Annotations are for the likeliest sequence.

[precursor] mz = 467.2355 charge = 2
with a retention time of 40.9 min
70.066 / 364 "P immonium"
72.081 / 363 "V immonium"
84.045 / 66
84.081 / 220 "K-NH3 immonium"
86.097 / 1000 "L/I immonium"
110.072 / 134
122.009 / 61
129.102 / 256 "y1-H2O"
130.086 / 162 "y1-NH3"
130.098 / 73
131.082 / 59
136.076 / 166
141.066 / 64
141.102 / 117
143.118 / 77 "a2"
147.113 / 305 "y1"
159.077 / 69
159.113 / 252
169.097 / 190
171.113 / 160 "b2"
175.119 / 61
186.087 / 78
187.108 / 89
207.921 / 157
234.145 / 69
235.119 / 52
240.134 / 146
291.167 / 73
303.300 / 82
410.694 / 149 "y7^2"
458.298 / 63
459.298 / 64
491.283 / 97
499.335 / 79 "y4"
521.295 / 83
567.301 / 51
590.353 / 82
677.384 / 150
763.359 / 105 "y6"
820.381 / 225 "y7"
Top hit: LGC(mmts)DRPVK (98%)
PTMs: methylthio (MMTS) blocking on C3
Formula: C38H68N12O11S2
Monoisotopic mass: 932.4572 Da
Error: -0.8 ppm
Share of listed intensity explained: 57%
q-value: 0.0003
Source protein: F-box-like/WD repeat-containing protein TBL1X (Tbl1x, Q9QXE7)
Position in protein: 349-356
Taxon: Mus musculus
Neutral mass: 932.456 Da
Order not fixed by the main ion series: C3-D4, R5-V7

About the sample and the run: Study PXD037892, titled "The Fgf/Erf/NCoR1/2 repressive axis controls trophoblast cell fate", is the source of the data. Taxon: Mus musculus. Sample conditions: strain: TSGFP trophoblast stem cell line; material: trophoblast stem cells; genotype: Tbl1x-3xFlag overexpression; treatment: PD0325901; dose: 3 µM; extract: anti-FLAG co-immunoprecipitation of nuclear extract, on-bead digest; method: Q Exactive HF. Peptides were produced with trypsin as the protease. The fragmentation method was HCD.